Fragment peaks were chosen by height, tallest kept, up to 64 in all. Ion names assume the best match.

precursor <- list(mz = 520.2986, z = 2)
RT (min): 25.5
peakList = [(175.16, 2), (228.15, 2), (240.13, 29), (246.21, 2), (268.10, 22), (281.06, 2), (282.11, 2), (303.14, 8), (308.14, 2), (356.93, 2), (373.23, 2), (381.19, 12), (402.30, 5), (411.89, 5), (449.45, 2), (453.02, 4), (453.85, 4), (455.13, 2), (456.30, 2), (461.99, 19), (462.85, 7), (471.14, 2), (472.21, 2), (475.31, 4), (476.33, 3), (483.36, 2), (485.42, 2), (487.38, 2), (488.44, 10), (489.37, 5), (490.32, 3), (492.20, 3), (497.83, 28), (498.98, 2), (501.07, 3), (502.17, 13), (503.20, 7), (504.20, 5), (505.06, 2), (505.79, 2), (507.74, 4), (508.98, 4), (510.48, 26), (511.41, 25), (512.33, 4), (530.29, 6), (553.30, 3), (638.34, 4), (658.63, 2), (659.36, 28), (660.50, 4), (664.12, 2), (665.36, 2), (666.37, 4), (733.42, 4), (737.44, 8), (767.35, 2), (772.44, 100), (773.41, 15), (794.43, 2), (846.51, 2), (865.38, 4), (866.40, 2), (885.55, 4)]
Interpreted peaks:
175.16 → y1 +R
246.21 → y2 +A
303.14 → y3 +G
402.30 → y4 +V
530.29 → y5 +Q
659.36 → y6 +E
772.44 → y7 +I
885.55 → y8 +I
268.10 → b2 +[+57.0215]-PI
381.19 → b3 +I
510.48 → b4 +E
638.34 → b5 +Q
737.44 → b6 +V
794.43 → b7 +G
492.20 → b4-H2O
240.13 → a2
660.50 → y6 isotope
773.41 → y7 isotope
Likeliest peptide: [+57.0215]-PIIEQVGAR
Certainty: favoured, 75%
Precursor neutral mass: 1038.583 Da

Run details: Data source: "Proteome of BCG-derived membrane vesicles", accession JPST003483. Taxon: Mycobacterium tuberculosis variant bovis BCG. Sample details: strain: BCG; material: membrane vesicles; extract: SDS-PAGE in-gel tryptic digest. Protein cleavage by trypsin. Acquired on LTQ Orbitrap Velos Pro. MS2 resolution: low (0.5 m/z tolerance).